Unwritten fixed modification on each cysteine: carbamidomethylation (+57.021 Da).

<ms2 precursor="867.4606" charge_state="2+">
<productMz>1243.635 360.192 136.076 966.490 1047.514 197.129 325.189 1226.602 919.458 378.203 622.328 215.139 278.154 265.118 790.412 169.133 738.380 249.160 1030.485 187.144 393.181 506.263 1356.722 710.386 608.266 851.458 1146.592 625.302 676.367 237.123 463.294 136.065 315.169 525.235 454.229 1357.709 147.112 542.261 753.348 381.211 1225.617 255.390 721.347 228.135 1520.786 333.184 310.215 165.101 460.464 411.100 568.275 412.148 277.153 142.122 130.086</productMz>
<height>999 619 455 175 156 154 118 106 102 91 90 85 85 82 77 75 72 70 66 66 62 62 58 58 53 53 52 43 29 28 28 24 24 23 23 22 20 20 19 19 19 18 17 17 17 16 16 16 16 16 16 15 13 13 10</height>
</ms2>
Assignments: 1243.635 y11 | 360.192 b3-H2O | 136.076 imm Y | 1047.514 y9 | 197.129 b2-H2O | 325.189 PVQ internal | 1226.602 y11-NH3 | 919.458 y8 | 378.203 b3 | 622.328 y11 2+ | 215.139 b2 | 278.154 y2 | 265.118 TY internal | 790.412 y7 | 249.160 YL-CO internal | 1030.485 y9-NH3 | 187.144 a2 | 393.181 y3 | 506.263 y4 | 1356.722 y12 | 1146.592 y10 | 676.367 y6 | 237.123 TY-CO internal | 454.229 PVQE internal | 147.112 y1 | 1225.617 y11-H2O | 228.135 VQ internal | 310.215 LPV internal | 568.275 PVQEN internal | 277.153 YL internal | 130.086 y1-NH3
Top candidate: ITYLPVQENGIIDMK, very strong
Modifications: none; Chemical formula: C78H128N18O24S; Theoretical neutral mass: 1732.9070 Da; Bonds covered: 12 of 14; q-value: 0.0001; Taxon: Trichoplusia ni; Order not fixed by the main ion series: I1-T2, G10-I11

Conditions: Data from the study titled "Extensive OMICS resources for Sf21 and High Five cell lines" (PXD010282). Species listed for the study: Spodoptera frugiperda and Trichoplusia ni. Sample conditions: strain: High Five; material: cells; extract: tryptic peptides, high pH reversed-phase prefractionated; method: MaxQuant Andromeda peak list, HCD FTMS. Digestion of the proteins employed trypsin. Multiply charged fragments may be listed at their singly charged m/z, since the data were charge-deconvoluted.